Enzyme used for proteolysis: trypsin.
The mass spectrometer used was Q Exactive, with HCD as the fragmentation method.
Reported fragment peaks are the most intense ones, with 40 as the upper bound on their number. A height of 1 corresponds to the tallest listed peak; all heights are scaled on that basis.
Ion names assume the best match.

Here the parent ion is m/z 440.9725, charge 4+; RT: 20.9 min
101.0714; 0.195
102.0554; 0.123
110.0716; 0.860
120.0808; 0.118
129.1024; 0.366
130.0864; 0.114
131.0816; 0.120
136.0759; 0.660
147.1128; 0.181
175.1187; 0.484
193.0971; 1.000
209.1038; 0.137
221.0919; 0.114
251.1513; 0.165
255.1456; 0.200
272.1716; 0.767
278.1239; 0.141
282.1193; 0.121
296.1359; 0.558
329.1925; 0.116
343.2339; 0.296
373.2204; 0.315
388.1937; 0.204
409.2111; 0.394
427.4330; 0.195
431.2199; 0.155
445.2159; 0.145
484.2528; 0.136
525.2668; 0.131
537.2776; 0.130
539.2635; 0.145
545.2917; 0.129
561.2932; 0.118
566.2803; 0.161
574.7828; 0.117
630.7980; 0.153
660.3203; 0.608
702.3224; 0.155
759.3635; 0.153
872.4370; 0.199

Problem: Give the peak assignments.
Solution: 175.1187 is y1 +R, 272.1716 is y2 +P, 373.2204 is y3 +T, 759.3635 is y6 +EEQ, 872.4370 is y7 +L, 296.1359 is b3 +SAH, 537.2776 is b5 +IQ, 445.2159 is b9^2, 566.2803 is b11^2 +LE, 630.7980 is b12^2 +E, 255.1456 is y2-17, 484.2528 is y4-17, 278.1239 is b3-18, 131.0816 is a2, 209.1038 is internal-AH, 251.1513 is internal-HI, 282.1193 is internal-SGH, 101.0714 is Q immonium, 102.0554 is E immonium, 110.0716 is H immonium

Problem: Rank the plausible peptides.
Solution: SAHIQASGHLEEQTPR
Certainty: almost certain, 99%